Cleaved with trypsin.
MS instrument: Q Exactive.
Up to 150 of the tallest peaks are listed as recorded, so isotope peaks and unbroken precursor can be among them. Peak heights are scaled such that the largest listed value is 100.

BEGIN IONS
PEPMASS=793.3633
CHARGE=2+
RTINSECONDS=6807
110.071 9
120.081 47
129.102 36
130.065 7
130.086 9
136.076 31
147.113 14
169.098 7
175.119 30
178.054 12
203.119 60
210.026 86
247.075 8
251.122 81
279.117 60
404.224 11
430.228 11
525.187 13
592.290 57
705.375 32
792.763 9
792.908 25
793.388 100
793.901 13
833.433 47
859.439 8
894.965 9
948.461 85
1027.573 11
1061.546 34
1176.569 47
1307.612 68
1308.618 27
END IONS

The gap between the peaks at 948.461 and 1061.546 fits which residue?
The step is 113.085; leucine or isoleucine (L/I) has residue mass 113.084 and matches it.

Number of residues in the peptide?
13 residues long.

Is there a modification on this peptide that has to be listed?
The answer is no.

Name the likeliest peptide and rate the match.
FMMDIDQLGMTQR
Confidence: 0.99

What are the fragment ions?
[(120.081, "imm. F"), (175.119, "y1"), (247.075, "int. MD"), (251.122, "a2"), (279.117, "b2"), (404.224, "y3"), (525.187, "b4"), (592.290, "y5"), (705.375, "y6"), (833.433, "y7"), (948.461, "y8"), (1061.546, "y9"), (1176.569, "y10"), (1307.612, "y11"), (1308.618, "y11+i")]

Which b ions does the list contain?
b2 and b4.

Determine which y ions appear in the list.
y1, y3, y5, y6, y7, y8, y9, y10 and y11.

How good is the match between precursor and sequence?
Theoretical m/z 793.3622; mass error +1.4 ppm.